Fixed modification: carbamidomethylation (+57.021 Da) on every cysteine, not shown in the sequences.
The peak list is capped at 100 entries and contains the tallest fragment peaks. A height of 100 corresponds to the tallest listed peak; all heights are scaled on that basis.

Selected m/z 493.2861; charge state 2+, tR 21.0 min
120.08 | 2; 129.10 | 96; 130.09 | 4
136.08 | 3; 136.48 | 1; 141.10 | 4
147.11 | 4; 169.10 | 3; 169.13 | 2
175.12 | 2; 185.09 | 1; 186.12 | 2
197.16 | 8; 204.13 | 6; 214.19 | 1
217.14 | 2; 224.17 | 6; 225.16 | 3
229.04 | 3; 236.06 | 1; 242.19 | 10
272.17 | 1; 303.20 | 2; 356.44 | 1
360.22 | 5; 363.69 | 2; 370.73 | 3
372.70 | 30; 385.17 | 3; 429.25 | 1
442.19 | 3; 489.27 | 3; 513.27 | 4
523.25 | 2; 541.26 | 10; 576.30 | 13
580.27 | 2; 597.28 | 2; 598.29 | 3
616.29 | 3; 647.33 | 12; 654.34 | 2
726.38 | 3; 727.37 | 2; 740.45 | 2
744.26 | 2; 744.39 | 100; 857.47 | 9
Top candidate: KLPASEGVGK
Match confidence: 99%
PTMs: none; Molecular formula: C43H76N12O14; Calculated mass: 984.5604 Da; Precursor error: -2.8 ppm; Taxon: Homo sapiens; Neutral mass: 984.558 Da; Residues the ladder does not order: none
Peak labels: 744.39 = y8+ | 129.10 = y1-H2O+ | 372.70 = y8++ | 576.30 = y6+ | 647.33 = y7+ | 242.19 = b2+ | 541.26 = PASEGV internal | 857.47 = y9+ | 204.13 = y2+ | 224.17 = b2-H2O+ | 360.22 = y4+ | 141.10 = PA-CO internal | 147.11 = y1+ | 130.09 = y1-NH3+ | 442.19 = PASEG internal | 726.38 = y8-H2O+ | 385.17 = PASE internal | 169.10 = PA internal | 225.16 = b2-NH3+ | 489.27 = y5+ | 186.12 = y2-H2O+ | 363.69 = y8-H2O++ | 303.20 = y3+

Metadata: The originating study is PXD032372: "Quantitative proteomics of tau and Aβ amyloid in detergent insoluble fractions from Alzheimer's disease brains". Origin (species): Homo sapiens. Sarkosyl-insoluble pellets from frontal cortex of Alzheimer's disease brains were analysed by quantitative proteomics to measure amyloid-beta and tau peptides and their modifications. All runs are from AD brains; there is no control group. Recorded for this sample: material: frontal cortex; clinical group: Alzheimer's disease. Proteins were subjected to digestion with trypsin. Setup: Orbitrap Eclipse, HCD.